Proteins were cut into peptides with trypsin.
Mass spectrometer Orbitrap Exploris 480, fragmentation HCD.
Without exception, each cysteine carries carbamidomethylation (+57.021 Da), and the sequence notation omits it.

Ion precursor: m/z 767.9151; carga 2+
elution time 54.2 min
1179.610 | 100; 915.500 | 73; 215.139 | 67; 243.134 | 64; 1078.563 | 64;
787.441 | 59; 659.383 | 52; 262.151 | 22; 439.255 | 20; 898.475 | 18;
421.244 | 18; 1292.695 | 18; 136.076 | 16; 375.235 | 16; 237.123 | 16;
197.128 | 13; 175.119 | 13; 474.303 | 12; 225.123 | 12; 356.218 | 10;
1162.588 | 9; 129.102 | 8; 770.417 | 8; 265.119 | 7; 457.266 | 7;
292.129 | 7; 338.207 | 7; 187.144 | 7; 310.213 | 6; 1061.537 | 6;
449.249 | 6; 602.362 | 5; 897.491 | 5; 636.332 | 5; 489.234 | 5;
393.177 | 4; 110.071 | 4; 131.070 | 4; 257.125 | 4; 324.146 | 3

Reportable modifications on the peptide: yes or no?
No, nothing to report.

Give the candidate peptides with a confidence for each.
1) ELITYQQGQVISR - 99%

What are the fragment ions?
1179.610: y10+; 915.500: y8+; 215.139: a2+; 243.134: b2+; 1078.563: y9+; 787.441: y7+; 659.383: y6+; 262.151: y2+; 439.255: b4-H2O+; 898.475: y8-NH3+; 1292.695: y11+; 136.076: immonium Y; 375.235: y3+; 237.123: internal-TY-CO; 175.119: y1+; 474.303: y4+; 225.123: b2-H2O+; 356.218: b3+; 1162.588: y10-NH3+; 770.417: y7-NH3+; 265.119: internal-TY; 457.266: b4+; 292.129: internal-YQ; 338.207: b3-H2O+; 449.249: y8-H2O++; 602.362: y5+; 897.491: y8-H2O+; 393.177: internal-TYQ; 257.125: internal-QQ